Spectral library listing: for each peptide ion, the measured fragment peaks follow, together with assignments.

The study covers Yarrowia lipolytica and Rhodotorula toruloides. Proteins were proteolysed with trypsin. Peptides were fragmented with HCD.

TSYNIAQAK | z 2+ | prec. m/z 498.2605
116.070:121
117.101:72
129.101:48 "y1-H2O"
130.086:18 "y1-NH3"
136.075:508 "Y immonium"
143.080:142
145.060:33
147.112:67 "y1"
161.091:491 "a2"
171.076:55 "b2-H2O"
175.118:33
178.326:22
186.123:16
189.086:404 "b2"
200.102:29 "int(AQ)"
200.138:57 "y2-H2O"
204.133:64
205.099:20
211.106:95
214.155:17
218.149:144 "y2"
223.107:112 "int(SY-CO)"
228.133:467 "int(NI)"
228.160:15
233.091:26 "int(SY-H2O)"
250.119:16 "int(YN-CO)"
251.101:35 "int(SY)"
261.087:25
271.140:36 "int(AQA)"
278.113:152 "int(YN)"
299.171:18 "int(NIA)"
302.116:34
313.186:25 "int(IAQ)"
317.216:20
328.197:39 "y3-H2O"
329.181:54 "y3-NH3"
334.139:144 "b3-H2O"
341.217:109
346.207:100 "y3"
352.148:14 "b3"
358.170:16
365.143:25 "int(SYN)"
384.228:68
389.257:15
391.197:30 "int(YNI)"
395.707:54 "y7-NH3++"
400.219:16 "y4-NH3"
403.716:36
404.160:14
404.220:109 "y7++"
417.245:515 "y4"
421.175:18
427.230:27 "int(NIAQ)"
439.252:74
439.746:98
440.236:102
447.734:19 "y8++"
448.181:26 "b4-H2O"
448.258:56
449.167:28 "b4-NH3"
458.729:16
466.192:69 "b4"
467.243:148
480.272:58
488.755:39
489.254:83 "parent-H2O++"
489.747:33 "parent-NH3++"
517.320:19
530.329:313 "y5"
534.259:24
540.312:18
541.284:232
551.281:17 "a5"
561.265:14 "b5-H2O"
562.240:15
579.278:33 "b5"
587.348:27
588.356:46
590.293:16
627.344:60 "y6-NH3"
644.372:667 "y6"
654.367:379
655.355:55
661.327:38
674.382:72
675.386:173
749.434:22
767.451:548
789.418:18
790.408:55 "y7-NH3"
805.423:39
806.425:178
807.434:1000 "y7"
818.401:22
876.456:29 "y8-H2O"
878.484:27
894.466:260 "y8"
895.494:22
904.454:22
905.438:26
Confidence: 99%

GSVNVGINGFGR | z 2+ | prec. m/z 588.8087
143.117:16 "int(GI-CO)"
145.060:13 "b2"
171.113:17 "int(GI)"
172.115:19
175.119:23 "y1"
185.165:14
186.124:58 "int(VN-CO)"
198.123:12
201.123:20
213.159:12
214.119:129 "int(VN)"
216.098:13
217.137:100
226.119:112 "b3-H2O"
230.077:12
232.140:33 "y2"
244.129:18 "b3"
245.077:27
245.132:27
271.139:13 "int(NVG)"
280.165:14
286.140:35
298.177:12
301.151:16 "int(SVN)"
311.136:11
313.151:22
313.188:11 "int(VNV)"
323.136:11
329.150:13
340.161:48 "b4-H2O"
341.145:35 "b4-NH3"
353.183:17
358.171:96 "b4"
370.136:13
372.232:11
376.172:17
379.208:16 "y3"
388.147:29
394.209:22
410.212:11
411.235:15
412.219:66
416.204:48
422.205:33
425.177:11
429.245:48 "a5"
436.150:12
436.231:65 "y4"
439.230:31 "b5-H2O"
440.215:82 "b5-NH3"
443.191:11
453.173:12
454.157:32
457.239:109 "b5"
467.250:13 "y9++"
471.184:57
479.228:11
489.194:42
497.237:15 "b6-NH3"
525.230:15
530.331:17
533.247:16 "y5-NH3"
535.217:11
542.259:15
543.241:19
550.274:185 "y5"
551.268:14
552.241:13
553.226:31
560.267:23
570.252:60
570.342:52
571.237:19
571.327:81
576.288:16
579.809:17 "parent-H2O++"
580.297:50 "parent-NH3++"
582.321:11
610.321:14 "b7-NH3"
663.358:97 "y6"
690.377:17
703.353:34 "y7-NH3"
716.430:44
720.379:1000 "y7"
721.373:86
730.361:11
776.403:28
777.408:62
819.447:205 "y8"
829.430:19
844.490:19
890.491:11
914.496:11
916.461:35 "y9-NH3"
931.520:148
933.489:253 "y9"
944.459:19
1005.520:36
1032.551:13 "y10"
1076.559:12
Confidence: 99%

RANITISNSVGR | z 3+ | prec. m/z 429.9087
112.086:13 "R-NH3 immonium"
120.081:14
157.108:23 "y1-H2O"
157.133:36
158.092:16 "y1-NH3"
158.223:11
159.112:22
175.118:93 "y1"
178.312:21
178.329:28
185.055:21
187.143:46
201.122:38 "int(IS)"
202.081:71 "int(SN)"
205.628:45
214.141:59
215.113:51 "y2-NH3"
215.136:17
232.139:146 "y2"
243.802:13
255.659:48
257.640:19 "y5-H2O++"
258.133:14 "y5-NH3++"
261.144:53
264.664:16
269.658:283 "b5-H2O++"
270.149:17 "b5-NH3++"
271.103:42 "int(SNS-H2O)"
273.124:26
273.615:15
278.663:112 "b5++"
283.141:22
289.114:33 "int(SNS)"
292.641:23
293.121:22
301.155:29 "y6-H2O++"
301.649:18 "y6-NH3++"
307.381:13
311.121:16
312.202:49
314.187:37
319.634:19
320.128:18
325.159:26 "b3-NH3"
328.147:16
328.639:310
331.208:131 "y3"
342.187:426 "b3"
343.161:37
355.154:18
356.138:18
370.173:24
373.768:14
374.676:17
378.721:21 "b7++"
383.684:21
385.184:17
393.224:43
400.225:19 "y4-H2O"
411.693:21
412.186:25
418.240:268 "y4"
420.700:105
421.192:38
427.277:244 "a4"
455.271:476 "b4"
466.188:35
504.259:19
512.294:136
514.273:33 "y5-H2O"
515.257:64 "y5-NH3"
521.286:26
528.324:98 "a5"
532.283:351 "y5"
538.216:23
538.308:528 "b5-H2O"
556.319:558 "b5"
556.418:29
584.277:30
596.243:25
601.304:118 "y6-H2O"
602.288:190 "y6-NH3"
619.315:1000 "y6"
620.305:16
625.377:31
641.406:142 "a6"
669.403:210 "b6"
674.277:21
685.286:16
714.388:43 "y7-H2O"
715.370:70 "y7-NH3"
732.398:339 "y7"
738.424:70 "b7-H2O"
745.316:29
756.434:42 "b7"
816.436:17
833.443:38 "y8"
870.486:19
Confidence: 99%